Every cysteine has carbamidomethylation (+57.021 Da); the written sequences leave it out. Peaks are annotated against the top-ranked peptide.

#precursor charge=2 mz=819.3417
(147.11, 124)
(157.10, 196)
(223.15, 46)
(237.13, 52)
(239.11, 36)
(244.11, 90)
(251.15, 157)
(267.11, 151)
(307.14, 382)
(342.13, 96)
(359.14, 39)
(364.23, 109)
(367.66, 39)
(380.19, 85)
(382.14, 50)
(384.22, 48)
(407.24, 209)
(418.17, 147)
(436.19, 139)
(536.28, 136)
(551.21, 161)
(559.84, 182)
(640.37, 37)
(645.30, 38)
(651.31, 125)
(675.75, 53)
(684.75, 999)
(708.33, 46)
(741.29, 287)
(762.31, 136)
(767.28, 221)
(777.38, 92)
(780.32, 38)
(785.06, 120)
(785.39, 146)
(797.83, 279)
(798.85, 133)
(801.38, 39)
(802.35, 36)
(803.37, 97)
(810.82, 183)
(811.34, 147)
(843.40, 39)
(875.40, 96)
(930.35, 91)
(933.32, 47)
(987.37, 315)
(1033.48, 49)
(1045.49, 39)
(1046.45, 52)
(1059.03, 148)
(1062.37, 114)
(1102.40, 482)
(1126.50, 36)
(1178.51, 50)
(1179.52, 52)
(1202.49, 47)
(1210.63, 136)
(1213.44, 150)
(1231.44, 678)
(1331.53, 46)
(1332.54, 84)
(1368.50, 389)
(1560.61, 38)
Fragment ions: 147.11 (y1), 307.14 (y2), 436.19 (y3), 551.21 (y4), 767.28 (y6), 930.35 (y7), 987.37 (y8), 1102.40 (y9), 1231.44 (y10), 1368.50 (y11), 684.75 (y11++), 741.29 (y12++), 157.10 (b1), 407.24 (b3), 536.28 (b4), 651.31 (b5), 708.33 (b6), 1202.49 (b10), 1331.53 (b11), 418.17 (y3-H2O), 1213.44 (y10-H2O), 675.75 (y11-H2O++), 810.82 (p-NH3++), 223.15 (int(IH-CO)), 239.11 (int(HE-CO)), 251.15 (int(IH)), 267.11 (int(HE)), 380.19 (int(IHE)), 382.14 (int(HED))
Best candidate: (carb)-IIHEDGYSEDECK (prob. 99%)
Mods: carbamylation on the N-terminus
Share of listed intensity explained: 67%
Backbone bonds with an ion: 11 of 12
From protein: Guanine nucleotide-binding protein G(i) subunit alpha-3 (GNAI3, P08754)
Position in protein: 55-67
Taxon: Homo sapiens
Measured neutral mass: 1636.669 Da

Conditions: Species: Homo sapiens. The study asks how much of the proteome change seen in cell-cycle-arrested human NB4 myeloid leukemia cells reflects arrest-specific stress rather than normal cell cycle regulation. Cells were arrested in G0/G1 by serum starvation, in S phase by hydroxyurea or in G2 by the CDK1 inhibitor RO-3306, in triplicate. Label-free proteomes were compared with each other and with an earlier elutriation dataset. The sample: strain: NB4; material: cells; medium: RPMI-1640; method: label-free nanoLC-MS/MS, Q Exactive, Top10 HCD. The proteins underwent trypsin digestion. The data were collected using HCD fragmentation.